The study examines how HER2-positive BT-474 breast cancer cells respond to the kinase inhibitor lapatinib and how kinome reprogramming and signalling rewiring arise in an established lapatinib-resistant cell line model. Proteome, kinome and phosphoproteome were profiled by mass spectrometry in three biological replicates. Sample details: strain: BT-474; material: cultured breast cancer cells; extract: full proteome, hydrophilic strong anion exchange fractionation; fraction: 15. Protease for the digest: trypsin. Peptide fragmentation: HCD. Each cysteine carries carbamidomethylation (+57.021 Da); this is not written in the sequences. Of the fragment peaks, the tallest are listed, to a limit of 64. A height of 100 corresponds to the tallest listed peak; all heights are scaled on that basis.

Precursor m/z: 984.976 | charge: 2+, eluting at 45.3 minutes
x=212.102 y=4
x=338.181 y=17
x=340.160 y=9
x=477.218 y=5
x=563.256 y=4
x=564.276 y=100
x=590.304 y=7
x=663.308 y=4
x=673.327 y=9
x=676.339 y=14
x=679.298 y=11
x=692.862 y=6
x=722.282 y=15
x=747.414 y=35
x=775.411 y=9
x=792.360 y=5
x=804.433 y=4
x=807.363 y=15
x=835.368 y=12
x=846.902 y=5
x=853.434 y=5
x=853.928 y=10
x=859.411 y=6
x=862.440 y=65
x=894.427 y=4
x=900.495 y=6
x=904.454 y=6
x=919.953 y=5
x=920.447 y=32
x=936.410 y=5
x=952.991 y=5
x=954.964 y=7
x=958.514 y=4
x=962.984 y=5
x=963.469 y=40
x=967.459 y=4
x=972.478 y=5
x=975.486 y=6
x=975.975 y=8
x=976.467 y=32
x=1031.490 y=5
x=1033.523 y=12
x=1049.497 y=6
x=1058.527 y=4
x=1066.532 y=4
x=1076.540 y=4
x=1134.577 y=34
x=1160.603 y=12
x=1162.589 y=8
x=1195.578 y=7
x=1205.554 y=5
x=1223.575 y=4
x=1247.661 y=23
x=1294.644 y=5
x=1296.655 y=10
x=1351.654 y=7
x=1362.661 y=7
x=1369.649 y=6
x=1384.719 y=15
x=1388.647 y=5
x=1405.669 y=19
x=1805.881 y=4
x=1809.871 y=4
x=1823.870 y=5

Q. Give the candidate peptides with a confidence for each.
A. (+43.01)-SDPNQHLTIIQDPEYR (confident, 99%)

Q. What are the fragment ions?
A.
y_4	564.276
y_14(2+)	862.440
y_9	1134.577
y_7	920.447
prec-NH3(2+)	976.467
y_10	1247.661
b_12	1405.669
y_2	338.181
y_6	807.363
y_11	1384.719
b_6	722.282
y_8	1033.523
b_7	835.368
y_5	679.298
y_14-NH3(2+)	853.928
int PNQ	340.160
prec-H2O(2+)	975.975
b_10	1162.589
int PNQHL	590.304
b_9	1049.497
y_11(2+)	692.862
y_14-H2O(2+)	853.434
b_12-NH3	1388.647
b_8	936.410
y_15(2+)	919.953
b_9-H2O	1031.490
int PNQH	477.218
int PN	212.102

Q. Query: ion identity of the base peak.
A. m/z 564.276 = y_4; the last 4 residues (PEYR), charge 1+.

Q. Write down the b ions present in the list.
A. b6, b7, b8, b9, b10 and b12.